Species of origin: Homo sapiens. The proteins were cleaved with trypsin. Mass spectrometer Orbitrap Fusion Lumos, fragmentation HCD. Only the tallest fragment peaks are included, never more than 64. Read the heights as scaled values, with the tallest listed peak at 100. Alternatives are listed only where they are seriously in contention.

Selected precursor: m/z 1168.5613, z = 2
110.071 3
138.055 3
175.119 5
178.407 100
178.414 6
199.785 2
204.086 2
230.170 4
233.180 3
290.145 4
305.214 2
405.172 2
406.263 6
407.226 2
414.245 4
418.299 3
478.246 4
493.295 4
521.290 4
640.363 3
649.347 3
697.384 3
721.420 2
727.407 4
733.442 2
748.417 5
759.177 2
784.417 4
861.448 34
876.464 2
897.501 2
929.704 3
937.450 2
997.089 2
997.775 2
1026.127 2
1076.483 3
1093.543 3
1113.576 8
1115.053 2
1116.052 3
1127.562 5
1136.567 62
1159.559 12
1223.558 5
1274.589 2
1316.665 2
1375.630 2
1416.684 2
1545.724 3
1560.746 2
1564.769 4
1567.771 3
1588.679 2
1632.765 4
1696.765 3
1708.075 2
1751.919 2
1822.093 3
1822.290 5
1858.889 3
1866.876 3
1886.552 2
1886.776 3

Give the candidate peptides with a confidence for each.
(+304.21)-TSFGSLTDSSEEALEGM(+15.99)VR (confident, 99%)

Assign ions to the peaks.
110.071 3 unknown
138.055 3 unknown
175.119 5 y1
178.407 100 unknown
178.414 6 unknown
199.785 2 unknown
204.086 2 unknown
230.170 4 unknown
233.180 3 unknown
290.145 4 unknown
305.214 2 tag ion
405.172 2 unknown
406.263 6 b1
407.226 2 unknown
414.245 4 y4-CH4SO
418.299 3 unknown
478.246 4 y4
493.295 4 b2
521.290 4 unknown
640.363 3 b3
649.347 3 unknown
697.384 3 b4
721.420 2 unknown
727.407 4 y7-CH4SO
733.442 2 unknown
748.417 5 unknown
759.177 2 unknown
784.417 4 b5
861.448 34 unknown
876.464 2 unknown
897.501 2 b6
929.704 3 unknown
937.450 2 unknown
997.089 2 unknown
997.775 2 unknown
1026.127 2 unknown
1076.483 3 unknown
1093.543 3 unknown
1113.576 8 b8
1115.053 2 unknown
1116.052 3 unknown
1127.562 5 unknown
1136.567 62 precursor-CH4SO²⁺
1159.559 12 precursor-H2O²⁺
1223.558 5 y11
1274.589 2 y12-CH4SO
1316.665 2 unknown
1375.630 2 y13-CH4SO
1416.684 2 b11
1545.724 3 b12
1560.746 2 unknown
1564.769 4 unknown
1567.771 3 unknown
1588.679 2 unknown
1632.765 4 y16-CH4SO
1696.765 3 y16
1708.075 2 unknown
1751.919 2 unknown
1822.093 3 unknown
1822.290 5 unknown
1858.889 3 b15
1866.876 3 y18-CH4SO
1886.552 2 unknown
1886.776 3 unknown

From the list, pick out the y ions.
y1, y4, y11 and y16.

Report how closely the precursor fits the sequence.
Theoretical m/z 1168.5660; mass error -4.0 ppm.

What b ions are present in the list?
b1, b2, b3, b4, b5, b6, b8, b11, b12 and b15.